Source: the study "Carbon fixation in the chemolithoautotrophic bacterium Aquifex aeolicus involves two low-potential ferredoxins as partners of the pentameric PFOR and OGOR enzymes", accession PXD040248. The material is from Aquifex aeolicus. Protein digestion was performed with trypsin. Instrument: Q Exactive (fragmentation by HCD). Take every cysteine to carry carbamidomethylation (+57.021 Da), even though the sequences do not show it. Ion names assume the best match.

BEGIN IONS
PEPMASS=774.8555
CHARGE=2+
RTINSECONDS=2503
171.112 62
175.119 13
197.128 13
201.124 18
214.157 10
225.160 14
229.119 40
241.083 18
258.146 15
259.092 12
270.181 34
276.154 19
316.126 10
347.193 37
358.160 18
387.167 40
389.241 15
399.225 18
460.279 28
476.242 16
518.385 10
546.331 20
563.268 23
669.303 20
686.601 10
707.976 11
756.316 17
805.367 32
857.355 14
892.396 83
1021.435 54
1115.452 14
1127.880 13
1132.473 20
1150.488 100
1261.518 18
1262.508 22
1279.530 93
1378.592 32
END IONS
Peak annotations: y2 +EK (276.154) | y3 +A (347.193) | y4 +E (476.242) | y5 +S (563.268) | y7 +NQ (805.367) | y8 +S (892.396) | y9 +E (1021.435) | y10 +E (1150.488) | y11 +E (1279.530) | y12 +V (1378.592) | b2 +GI (171.112) | b3 +V (270.181) | b4 +E (399.225) | y2-H2O (258.146) | y10-H2O (1132.473) | y11-H2O (1261.518) | y11-NH3 (1262.508) | internal VE-CO (201.124) | internal VE (229.119) | internal EE-H2O (241.083) | internal EE (259.092) | internal VEE (358.160)
Best hit: GIVEEESNQSEAEK
Confidence in the match: 0.99
Alternatives: n/a
PTMs: none | Precursor error: +0.9 ppm | Explained intensity: 74% | Cleavages seen: 10 of 13 | Protein: S-adenosylmethionine decarboxylase proenzyme (speH, O66615) | Measured neutral mass: 1547.696 Da